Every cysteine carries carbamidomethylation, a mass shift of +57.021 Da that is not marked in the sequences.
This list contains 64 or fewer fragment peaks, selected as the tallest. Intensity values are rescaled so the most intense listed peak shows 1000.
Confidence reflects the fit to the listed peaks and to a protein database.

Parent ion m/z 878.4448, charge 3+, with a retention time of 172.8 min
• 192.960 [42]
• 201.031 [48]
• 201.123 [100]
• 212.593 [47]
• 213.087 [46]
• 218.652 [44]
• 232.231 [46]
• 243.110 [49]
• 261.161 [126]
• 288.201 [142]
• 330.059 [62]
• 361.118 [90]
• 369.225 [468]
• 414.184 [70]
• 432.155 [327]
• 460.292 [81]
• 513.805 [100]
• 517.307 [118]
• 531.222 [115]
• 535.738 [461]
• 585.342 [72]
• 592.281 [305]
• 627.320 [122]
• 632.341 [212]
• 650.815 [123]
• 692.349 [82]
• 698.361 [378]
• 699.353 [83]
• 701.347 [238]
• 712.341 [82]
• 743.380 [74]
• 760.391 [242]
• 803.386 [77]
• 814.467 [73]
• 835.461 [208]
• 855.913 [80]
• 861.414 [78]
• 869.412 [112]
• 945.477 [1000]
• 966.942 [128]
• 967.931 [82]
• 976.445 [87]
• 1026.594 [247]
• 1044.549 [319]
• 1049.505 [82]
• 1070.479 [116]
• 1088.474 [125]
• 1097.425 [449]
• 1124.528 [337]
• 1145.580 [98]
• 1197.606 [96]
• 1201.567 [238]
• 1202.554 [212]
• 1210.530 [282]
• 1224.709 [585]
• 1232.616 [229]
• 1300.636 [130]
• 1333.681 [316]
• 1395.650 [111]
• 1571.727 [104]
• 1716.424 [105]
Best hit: VCDRQEAAASLVTSTVGQQN[Deamidated]GSVVR
Confidence: high
PTMs: deamidation on N20
Share of listed intensity explained: 44%
From protein: Host cell factor 1 (HCFC1, P51610)
Precursor neutral mass: 2632.313 Da
Order not fixed by the main ion series: V1-S10, G17-Q18, S22-R25
Ions assigned:
- 201.123: internal SL
- 460.292: y4
- 517.307: y5
- 535.738: b10-H2O++
- 592.281: b11-H2O++
- 632.341: y6
- 650.815: b12++
- 692.349: b13-H2O++
- 701.347: b13++
- 743.380: y7-NH3
- 760.391: y7
- 945.477: y9
- 1044.549: y10
- 1070.479: b10-H2O
- 1088.474: b10
- 1145.580: y11
- 1201.567: b11
- 1232.616: y12
- 1300.636: b12
- 1333.681: y13
- 1571.727: b15-H2O

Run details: Sample species: Homo sapiens. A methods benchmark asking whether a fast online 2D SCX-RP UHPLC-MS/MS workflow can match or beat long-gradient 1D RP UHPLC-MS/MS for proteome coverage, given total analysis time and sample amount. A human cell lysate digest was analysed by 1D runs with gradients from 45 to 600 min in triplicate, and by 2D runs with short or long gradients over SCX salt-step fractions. Recorded for this sample: material: cell lysate tryptic digest; method: 1D RP UHPLC-MS/MS, 480 min gradient. Fragmentation type: HCD.